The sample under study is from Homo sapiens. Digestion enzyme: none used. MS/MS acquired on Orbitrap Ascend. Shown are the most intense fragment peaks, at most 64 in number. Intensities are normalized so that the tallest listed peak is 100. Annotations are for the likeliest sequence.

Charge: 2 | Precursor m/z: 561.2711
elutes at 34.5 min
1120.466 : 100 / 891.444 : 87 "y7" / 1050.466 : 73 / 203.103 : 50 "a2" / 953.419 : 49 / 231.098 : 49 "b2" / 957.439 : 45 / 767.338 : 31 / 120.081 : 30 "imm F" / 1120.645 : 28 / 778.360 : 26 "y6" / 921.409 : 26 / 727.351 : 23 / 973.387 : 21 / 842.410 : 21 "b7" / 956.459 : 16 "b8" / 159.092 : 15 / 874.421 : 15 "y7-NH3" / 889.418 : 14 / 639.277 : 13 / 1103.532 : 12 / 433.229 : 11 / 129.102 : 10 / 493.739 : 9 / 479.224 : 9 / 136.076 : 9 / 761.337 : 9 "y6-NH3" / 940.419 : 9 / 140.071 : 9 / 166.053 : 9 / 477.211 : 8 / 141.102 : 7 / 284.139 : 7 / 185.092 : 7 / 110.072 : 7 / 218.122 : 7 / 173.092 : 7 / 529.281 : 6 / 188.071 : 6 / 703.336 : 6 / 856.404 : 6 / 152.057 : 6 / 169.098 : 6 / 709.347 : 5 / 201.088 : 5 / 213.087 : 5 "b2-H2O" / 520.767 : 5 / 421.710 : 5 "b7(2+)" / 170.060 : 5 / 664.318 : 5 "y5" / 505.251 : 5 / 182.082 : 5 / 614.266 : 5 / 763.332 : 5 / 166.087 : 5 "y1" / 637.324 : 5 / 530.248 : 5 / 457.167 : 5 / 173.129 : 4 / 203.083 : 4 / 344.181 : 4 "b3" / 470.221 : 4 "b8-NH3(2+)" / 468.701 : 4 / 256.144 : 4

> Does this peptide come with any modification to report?
Nope.

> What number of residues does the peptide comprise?
The peptide is 9 residues long.

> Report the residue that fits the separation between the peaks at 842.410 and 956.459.
Difference 114.049, in line with asparagine (N) (residue mass 114.043).

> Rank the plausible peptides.
TEINRNNNF
Reliability: 99%
Likely also present: APWQERSTM[Oxidation]/2 at m/z 561.26, with y1 166.053, b2 169.098, y5 639.277, y6 767.338, y7 953.419, y8 1050.466